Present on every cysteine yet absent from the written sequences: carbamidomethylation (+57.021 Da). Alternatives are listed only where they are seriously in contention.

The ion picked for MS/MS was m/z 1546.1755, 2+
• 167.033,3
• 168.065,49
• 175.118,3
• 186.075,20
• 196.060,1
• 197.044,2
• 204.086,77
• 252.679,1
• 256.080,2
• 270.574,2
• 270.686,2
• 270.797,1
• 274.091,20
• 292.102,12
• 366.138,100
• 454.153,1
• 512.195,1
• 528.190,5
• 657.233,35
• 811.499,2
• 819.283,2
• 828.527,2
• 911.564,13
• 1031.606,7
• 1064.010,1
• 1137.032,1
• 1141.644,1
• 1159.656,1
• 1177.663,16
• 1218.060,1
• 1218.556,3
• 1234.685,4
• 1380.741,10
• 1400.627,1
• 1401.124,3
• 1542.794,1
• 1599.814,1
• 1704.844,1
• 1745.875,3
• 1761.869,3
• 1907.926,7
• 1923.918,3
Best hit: no confident match

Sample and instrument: Enzyme used for proteolysis: trypsin. The peptide ions were fragmented by HCD.